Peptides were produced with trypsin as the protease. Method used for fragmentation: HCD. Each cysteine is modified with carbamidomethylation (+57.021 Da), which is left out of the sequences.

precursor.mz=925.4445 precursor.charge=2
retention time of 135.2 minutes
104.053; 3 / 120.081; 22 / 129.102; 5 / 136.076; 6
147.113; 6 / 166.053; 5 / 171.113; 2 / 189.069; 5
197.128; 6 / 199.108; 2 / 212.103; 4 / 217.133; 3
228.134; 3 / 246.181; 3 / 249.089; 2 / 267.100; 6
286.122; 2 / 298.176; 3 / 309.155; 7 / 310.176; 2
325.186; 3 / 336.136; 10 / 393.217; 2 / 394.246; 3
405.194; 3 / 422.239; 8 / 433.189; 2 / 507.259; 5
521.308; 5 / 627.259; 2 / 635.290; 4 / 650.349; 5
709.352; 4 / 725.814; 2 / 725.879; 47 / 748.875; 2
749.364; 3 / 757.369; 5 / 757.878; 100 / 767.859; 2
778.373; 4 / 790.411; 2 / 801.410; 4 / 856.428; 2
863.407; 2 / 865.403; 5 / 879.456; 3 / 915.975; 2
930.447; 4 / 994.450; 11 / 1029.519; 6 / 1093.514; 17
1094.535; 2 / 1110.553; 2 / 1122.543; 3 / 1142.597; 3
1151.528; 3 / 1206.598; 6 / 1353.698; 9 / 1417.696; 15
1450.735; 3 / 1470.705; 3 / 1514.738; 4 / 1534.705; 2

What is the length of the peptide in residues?
The peptide is 17 residues long.

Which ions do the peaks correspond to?
147.11 is y1; 246.18 is y2; 393.22 is y3; 507.26 is y4; 778.37 is y7; 865.40 is y8; 994.45 is y9; 1093.51 is y10; 1206.60 is y11; 1417.70 is y13; 709.35 is y13^2; 1514.74 is y14; 757.88 is y14^2; 189.07 is b2; 336.14 is b3; 433.19 is b4; 757.37 is b7; 856.43 is b8; 129.10 is y1-18; 801.41 is y8-64; 930.45 is y9-64; 1029.52 is y10-64; 1142.60 is y11-64; 1353.70 is y13-64; 725.88 is y14-64^2; 748.88 is y14-18^2; 749.36 is y14-17^2; 627.26 is b6-17; 405.19 is a4; 212.10 is internal-PN; 228.13 is internal-NI; 309.16 is internal-PPN; 325.19 is internal-PNI; 422.24 is internal-PPNI; 521.31 is internal-PPNIV; 650.35 is internal-PPNIVE; 104.05 is immonium M; 120.08 is immonium F

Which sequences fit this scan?
MGFPPNIVESAAENM[Oxidation]VK
Est. probability: 99%